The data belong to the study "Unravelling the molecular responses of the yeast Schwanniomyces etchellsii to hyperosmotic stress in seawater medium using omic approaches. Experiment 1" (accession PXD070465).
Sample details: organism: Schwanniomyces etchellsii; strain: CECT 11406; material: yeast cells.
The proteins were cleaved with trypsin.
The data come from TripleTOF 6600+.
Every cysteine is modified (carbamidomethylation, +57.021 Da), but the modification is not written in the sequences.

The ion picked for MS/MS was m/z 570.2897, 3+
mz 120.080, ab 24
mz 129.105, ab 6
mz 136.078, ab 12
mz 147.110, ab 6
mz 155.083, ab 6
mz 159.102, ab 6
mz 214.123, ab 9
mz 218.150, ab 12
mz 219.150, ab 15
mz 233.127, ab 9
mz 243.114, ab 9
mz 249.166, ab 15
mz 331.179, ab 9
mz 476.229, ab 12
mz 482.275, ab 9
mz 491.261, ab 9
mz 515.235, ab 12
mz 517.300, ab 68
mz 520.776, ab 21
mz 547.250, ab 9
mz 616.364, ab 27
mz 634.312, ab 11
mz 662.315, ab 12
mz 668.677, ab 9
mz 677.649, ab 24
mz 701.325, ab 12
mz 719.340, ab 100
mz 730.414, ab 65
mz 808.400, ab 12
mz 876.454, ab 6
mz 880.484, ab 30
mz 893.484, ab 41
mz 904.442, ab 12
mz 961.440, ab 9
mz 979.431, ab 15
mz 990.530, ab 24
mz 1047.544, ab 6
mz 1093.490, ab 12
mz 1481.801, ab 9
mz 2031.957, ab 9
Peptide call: KDVDGFGPYNVGELAK
Match probability: 99%
Modifications: none
Chemical formula: C77H117N19O25
Calculated mass: 1707.8468 Da
Precursor mass error: +0.3 ppm
Intensity explained: 63%
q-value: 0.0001
Neutral mass: 1707.847 Da
Labelled peaks:
120.080	immonium F
136.078	immonium Y
147.110	y1
155.083	internal-GP
218.150	y2
517.300	y5
547.250	b10 2+
616.364	y6
662.315	b6
701.325	b7-H2O
719.340	b7
730.414	y7
876.454	y8-NH3
893.484	y8
961.440	b9-H2O
990.530	y9
1047.544	y10
1093.490	b10